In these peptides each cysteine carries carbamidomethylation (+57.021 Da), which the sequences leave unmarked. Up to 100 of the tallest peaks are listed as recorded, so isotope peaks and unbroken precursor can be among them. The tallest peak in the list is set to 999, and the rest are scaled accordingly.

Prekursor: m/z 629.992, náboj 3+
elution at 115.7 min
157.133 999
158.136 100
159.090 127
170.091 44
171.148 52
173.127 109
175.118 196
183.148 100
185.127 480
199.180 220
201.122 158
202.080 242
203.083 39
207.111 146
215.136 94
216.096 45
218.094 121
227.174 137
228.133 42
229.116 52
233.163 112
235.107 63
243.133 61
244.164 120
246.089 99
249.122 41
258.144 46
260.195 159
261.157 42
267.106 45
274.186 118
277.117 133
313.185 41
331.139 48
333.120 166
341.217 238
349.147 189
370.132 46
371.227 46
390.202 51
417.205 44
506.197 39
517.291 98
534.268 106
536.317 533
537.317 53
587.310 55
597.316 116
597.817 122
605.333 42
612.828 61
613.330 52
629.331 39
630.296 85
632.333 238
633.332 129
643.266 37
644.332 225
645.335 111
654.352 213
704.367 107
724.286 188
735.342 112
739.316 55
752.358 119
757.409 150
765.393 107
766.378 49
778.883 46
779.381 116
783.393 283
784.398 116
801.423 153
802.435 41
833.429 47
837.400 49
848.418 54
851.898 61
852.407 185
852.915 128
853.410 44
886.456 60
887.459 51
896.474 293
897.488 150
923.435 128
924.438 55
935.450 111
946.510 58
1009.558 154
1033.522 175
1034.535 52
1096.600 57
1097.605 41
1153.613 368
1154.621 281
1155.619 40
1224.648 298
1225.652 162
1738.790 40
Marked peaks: 157.133 [a2], 185.127 [b2], 1153.613 [y10], 1224.648 [y11], 896.474 [y7], 783.393 [y6], 1154.621 [y10 M+1], 654.352 [y5], 349.147 [int(FSN)], 333.120 [int(SNM)], 1225.652 [y11 M+1], 260.195 [y2], 1009.558 [y8], 784.398 [y6 M+1], 735.342 [b7], 158.136 [a2 M+1], 517.291 [y4], 612.828 [y11^2], 1096.600 [y9], 613.330 [y11^2 M+1], 331.139 [int(FSN-18)], 258.144 [int(GSL)], 778.883 [y14^2], 371.227 [y3-17], 216.096 [int(AGS)], 1097.605 [y9 M+1], 1155.619 [y10 M+2]
Peptide: ALFSNMAGSLIEHEQIK [99%]
PTMs: none
Elemental formula: C83H134N22O26S
Intensity explained: 39%
Backbone bonds with an ion: 11 of 16
Measured neutral mass: 1886.954 Da

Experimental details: The protease here was trypsin. Spectra from Q Exactive, fragmentation method HCD.